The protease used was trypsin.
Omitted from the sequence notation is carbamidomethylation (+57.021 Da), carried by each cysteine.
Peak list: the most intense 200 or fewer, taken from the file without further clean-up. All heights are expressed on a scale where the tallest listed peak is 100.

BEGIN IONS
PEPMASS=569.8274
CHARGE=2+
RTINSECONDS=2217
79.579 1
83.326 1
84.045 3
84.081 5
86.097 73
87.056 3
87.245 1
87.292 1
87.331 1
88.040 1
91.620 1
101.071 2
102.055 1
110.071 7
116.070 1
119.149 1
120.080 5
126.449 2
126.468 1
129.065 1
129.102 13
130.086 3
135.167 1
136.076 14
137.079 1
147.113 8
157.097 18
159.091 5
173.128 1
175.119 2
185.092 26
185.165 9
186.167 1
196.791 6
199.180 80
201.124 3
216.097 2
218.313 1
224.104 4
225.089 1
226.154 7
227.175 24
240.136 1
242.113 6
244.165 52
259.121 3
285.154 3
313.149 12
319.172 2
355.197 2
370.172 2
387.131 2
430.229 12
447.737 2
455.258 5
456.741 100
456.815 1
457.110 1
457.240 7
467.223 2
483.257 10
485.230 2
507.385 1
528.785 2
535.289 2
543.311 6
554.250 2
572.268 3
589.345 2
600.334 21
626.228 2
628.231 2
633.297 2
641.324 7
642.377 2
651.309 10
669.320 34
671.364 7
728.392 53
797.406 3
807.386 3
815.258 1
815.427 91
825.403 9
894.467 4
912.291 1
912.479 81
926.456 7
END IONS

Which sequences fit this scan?
1) LLPSGAGLGEPK, 99%

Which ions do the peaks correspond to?
Imm-E-18 = 84.045, Imm-K-17 = 84.081, Imm-L/I = 86.097, internal-GA-28 = 101.071, Imm-E = 102.055, internal-GA = 129.065, y1-18 = 129.102, y1-17 = 130.086, y1 = 147.113, internal-PS-28 = 157.097, internal-PS = 185.092, a2 = 199.180, internal-SGA = 216.097, internal-PSG-18 = 224.104, y2-18 = 226.154, b2 = 227.175, internal-PSG = 242.113, y2 = 244.165, internal-PSGA = 313.149, y3-18 = 355.197, internal-PSGAG = 370.172, y4 = 430.229, y10-18^2+ = 447.737, y10^2+ = 456.741, y10^2+ 13C = 457.240, internal-PSGAGL = 483.257, y5 = 543.311, y6 = 600.334, y8 = 728.392, y9-18 = 797.406, y9 = 815.427, y10-18 = 894.467, y10 = 912.479

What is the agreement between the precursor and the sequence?
The deviation from the calculated m/z of 569.8270 is +0.8 ppm.